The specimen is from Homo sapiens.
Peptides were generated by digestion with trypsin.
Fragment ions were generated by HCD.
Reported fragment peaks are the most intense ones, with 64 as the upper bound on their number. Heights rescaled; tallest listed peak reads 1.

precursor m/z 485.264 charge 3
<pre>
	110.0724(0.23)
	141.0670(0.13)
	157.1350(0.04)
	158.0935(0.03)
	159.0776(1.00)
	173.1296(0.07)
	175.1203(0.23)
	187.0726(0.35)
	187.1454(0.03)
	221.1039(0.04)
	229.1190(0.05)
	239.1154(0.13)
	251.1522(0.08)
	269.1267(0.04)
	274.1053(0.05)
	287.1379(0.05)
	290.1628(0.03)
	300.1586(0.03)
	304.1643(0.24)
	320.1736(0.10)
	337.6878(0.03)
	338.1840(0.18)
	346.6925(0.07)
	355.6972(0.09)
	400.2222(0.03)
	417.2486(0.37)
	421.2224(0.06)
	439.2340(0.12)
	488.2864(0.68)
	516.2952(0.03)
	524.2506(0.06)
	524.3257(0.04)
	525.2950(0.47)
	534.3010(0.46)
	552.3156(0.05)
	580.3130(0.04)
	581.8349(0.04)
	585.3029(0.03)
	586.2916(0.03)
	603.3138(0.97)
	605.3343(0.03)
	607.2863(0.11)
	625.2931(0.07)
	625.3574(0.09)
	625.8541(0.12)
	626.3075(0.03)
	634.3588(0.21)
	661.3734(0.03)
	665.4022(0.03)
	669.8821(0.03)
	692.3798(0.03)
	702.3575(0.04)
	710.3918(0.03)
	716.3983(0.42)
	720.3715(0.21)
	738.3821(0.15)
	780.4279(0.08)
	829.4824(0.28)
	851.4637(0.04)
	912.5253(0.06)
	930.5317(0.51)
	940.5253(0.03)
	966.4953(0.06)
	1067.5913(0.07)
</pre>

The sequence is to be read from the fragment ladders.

Precursor m/z = 485.264, charge = 3+, neutral mass = 1452.770 Da.

The y-ion series, read from the C-terminus, with a start of 19.018 (water plus a proton):
y1 175.1203: +156.1025 = R
y2 304.1643: +129.0440 = E
y3 417.2486: +113.0843 = L/I
y4 488.2864: +71.0378 = A
y5 603.3138: +115.0274 = D
y6 716.3983: +113.0845 = L/I
y7 829.4824: +113.0841 = L/I
y8 930.5317: +101.0493 = T
y9 1067.5913: +137.0596 = H
Gap from the last y ion to MH+: 386.19 = an unresolved gap

b series | from N-terminus | start H+ (1.007):
b ion 187.0726: +186.0653 = a mass that would fit W, or A + D, or E + G
b ion 274.1053: +87.0327 = S
b ion 524.2506: +250.1453 = a mass that would fit H + L/I
b ion 625.2931: +101.0425 = T
b ion 738.3821: +113.0890 = L/I
b ion 851.4637: +113.0816 = L/I
b ion 966.4953: +115.0316 = D

b 274.1053 plus y 1067.5913 differs from the neutral mass plus two protons by 113.09 = L/I

Reading, N- to C-terminus: [186.0653]SLHTLLDALER (unresolved stretches are given as masses). Read L as L or I.

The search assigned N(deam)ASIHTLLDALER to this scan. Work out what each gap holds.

186.0653 = N(deam)A (calculated 186.064)
Total: 1452.757 Da calculated, 1452.770 Da from the precursor.

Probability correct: 0.99
Peaks accounted for: 110.07 = imm H, 158.09 = y1-NH3, 159.08 = a2, 175.12 = y1, 187.07 = b2, 221.10 = HT-H2O internal, 229.12 = LD internal, 239.12 = HT internal, 251.15 = IH internal, 274.11 = b3, 287.14 = y2-NH3, 300.16 = LDA internal, 304.16 = y2, 320.17 = SIH-H2O internal, 338.18 = SIH internal, 400.22 = y3-NH3, 417.25 = y3, 439.23 = SIHT internal, 488.29 = y4, 524.25 = b5, 525.30 = y9-H2O^2, 534.30 = y9^2, 581.83 = y10-H2O^2, 585.30 = y5-H2O, 586.29 = y5-NH3, 603.31 = y5, 607.29 = b6-H2O, 625.29 = b6, 625.36 = y11-H2O^2, 625.85 = y11-H2O^2 13C, 634.36 = y11^2, 669.88 = y12^2, 710.39 = a7, 716.40 = y6, 720.37 = b7-H2O, 738.38 = b7, 829.48 = y7, 851.46 = b8, 912.53 = y8-H2O, 930.53 = y8, 966.50 = b9, 1067.59 = y9